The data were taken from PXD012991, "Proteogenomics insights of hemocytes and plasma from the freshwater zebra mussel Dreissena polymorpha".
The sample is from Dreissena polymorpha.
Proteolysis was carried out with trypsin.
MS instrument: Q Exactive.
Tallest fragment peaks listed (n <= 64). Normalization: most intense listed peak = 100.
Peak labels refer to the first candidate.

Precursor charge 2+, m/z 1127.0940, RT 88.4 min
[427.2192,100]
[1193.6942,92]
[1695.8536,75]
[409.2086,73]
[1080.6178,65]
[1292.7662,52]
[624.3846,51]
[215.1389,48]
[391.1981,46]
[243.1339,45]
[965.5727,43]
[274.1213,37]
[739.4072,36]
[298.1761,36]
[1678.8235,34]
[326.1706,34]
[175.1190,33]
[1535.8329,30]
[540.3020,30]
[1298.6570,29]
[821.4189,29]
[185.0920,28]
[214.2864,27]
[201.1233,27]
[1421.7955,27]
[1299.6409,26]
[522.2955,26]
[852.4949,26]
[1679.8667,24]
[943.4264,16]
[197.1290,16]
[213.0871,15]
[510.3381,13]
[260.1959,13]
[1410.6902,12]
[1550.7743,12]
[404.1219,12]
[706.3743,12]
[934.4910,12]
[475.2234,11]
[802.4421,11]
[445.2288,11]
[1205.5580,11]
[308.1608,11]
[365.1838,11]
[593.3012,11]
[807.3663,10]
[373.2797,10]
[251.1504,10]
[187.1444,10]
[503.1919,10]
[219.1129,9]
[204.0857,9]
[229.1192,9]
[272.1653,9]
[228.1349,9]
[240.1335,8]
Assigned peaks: y2 (260.20); y3 (373.28); y4 (510.34); y5 (624.38); y6 (739.41); y7 (852.49); y8 (965.57); y9 (1080.62); y10 (1193.69); y11 (1292.77); y12 (1421.80); y13 (1535.83); y14 (1695.85); b2 (243.13); b4 (445.23); y14-NH3 (1678.82); b3-H2O (326.17); b4-H2O (427.22); b5-H2O (540.30); b8-H2O (943.43); a2 (215.14); internal EV-CO (201.12); internal EV (229.12); internal HL (251.15); internal IC[Carbamidomethyl] (274.12); internal C[Carbamidomethyl]NE (404.12); internal C[Carbamidomethyl]NEV (503.19)
Matches:
1. ELTTIC[Carbamidomethyl]NEVLDLIDNHLLK [99%]
Calculated monoisotopic mass: 2252.1722 Da
Precursor error: +0.5 ppm
Matched intensity: 62%
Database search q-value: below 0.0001
Measured neutral mass: 2252.173 Da